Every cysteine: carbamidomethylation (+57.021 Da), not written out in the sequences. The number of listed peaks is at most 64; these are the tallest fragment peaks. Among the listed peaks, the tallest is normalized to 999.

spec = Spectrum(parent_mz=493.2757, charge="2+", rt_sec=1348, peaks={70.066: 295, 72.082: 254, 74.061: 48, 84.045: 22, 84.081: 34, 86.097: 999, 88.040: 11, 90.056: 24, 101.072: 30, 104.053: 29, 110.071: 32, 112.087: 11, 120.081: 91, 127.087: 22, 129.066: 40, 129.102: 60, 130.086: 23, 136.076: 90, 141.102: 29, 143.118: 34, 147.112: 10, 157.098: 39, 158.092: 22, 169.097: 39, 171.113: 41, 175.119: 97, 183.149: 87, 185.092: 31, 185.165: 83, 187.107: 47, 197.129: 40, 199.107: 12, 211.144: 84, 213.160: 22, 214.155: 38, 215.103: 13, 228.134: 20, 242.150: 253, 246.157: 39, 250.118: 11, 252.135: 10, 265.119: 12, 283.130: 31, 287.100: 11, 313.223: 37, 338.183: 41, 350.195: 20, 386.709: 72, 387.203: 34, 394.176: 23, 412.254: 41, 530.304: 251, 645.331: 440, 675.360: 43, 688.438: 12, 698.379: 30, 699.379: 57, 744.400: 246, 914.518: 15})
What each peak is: 72.082 (Imm-V); 86.097 (Imm-L/I); 88.040 (Imm-D); 101.072 (a2); 112.087 (Imm-R-NH3); 129.066 (b2); 143.118 (internal GL-CO); 158.092 (y1-NH3); 171.113 (internal GL); 175.119 (y1); 185.165 (internal LV-CO); 187.107 (internal VD-CO); 213.160 (internal LV); 214.155 (a3); 215.103 (internal VD); 228.134 (internal NL); 242.150 (b3); 246.157 (y2); 287.100 (internal DGN); 530.304 (y5); 645.331 (y6); 744.400 (y7)
Call: AGLVDGNLAR
Posterior probability: 99%
Modifications: none; Chemical formula: C41H72N14O14; Error: +1.6 ppm; Bonds covered: 6 of 9; From protein: Probable membrane transporter protein (MXAN_1108, Q1DDA5); Position in protein: 68-77; Stretches of unproven order: A1-G2, G6-L8

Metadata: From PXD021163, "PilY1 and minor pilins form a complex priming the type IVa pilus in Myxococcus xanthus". The sample was obtained from Myxococcus xanthus DK 1622. The sample: strain: DK1622 derivative. Enzyme: trypsin. Recorded on Q Exactive.